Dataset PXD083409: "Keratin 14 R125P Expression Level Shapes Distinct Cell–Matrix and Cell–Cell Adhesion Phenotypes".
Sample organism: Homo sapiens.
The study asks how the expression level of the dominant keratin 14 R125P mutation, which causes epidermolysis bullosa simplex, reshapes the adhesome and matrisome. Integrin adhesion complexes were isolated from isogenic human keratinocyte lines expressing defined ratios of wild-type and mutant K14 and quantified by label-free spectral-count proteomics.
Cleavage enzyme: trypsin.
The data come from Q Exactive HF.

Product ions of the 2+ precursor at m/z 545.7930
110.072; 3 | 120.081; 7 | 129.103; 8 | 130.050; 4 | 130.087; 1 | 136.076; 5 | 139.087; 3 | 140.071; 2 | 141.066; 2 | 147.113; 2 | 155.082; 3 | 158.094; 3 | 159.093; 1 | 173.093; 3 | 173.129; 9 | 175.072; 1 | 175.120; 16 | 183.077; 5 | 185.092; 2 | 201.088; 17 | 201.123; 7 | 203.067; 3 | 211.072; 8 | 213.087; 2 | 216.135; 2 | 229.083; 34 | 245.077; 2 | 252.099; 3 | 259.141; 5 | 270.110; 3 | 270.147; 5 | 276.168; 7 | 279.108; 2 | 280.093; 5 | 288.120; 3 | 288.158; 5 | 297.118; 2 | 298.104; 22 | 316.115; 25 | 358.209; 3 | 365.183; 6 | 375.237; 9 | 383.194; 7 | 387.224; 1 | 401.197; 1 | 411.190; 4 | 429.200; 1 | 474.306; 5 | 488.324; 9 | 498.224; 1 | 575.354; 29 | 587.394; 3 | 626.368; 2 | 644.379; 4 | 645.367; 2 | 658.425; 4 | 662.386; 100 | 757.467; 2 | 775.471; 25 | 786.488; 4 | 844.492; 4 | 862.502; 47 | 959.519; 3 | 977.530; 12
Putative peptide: (ac)-ADSLSSLVTR (favoured, 80%) / none of these (outside chance, 20%)
Measured neutral mass: 1089.571 Da
Fragment annotation:
158.094: y1-NH3
173.129: internal SL-CO
175.072: internal SS
175.120: y1
201.088: a2
201.123: internal SL
203.067: internal DS
211.072: b2-H2O
229.083: b2
259.141: y2-NH3
270.147: internal SLS-H2O
276.168: y2
288.120: a3
288.158: internal SLS
298.104: b3-H2O
316.115: b3
358.209: y3-NH3
375.237: y3
387.224: internal SSLV
411.190: b4-H2O
429.200: b4
488.324: y4
498.224: b5-H2O
575.354: y5
644.379: y6-H2O
662.386: y6
757.467: y7-H2O
775.471: y7
844.492: y8-H2O
862.502: y8
959.519: y9-H2O
977.530: y9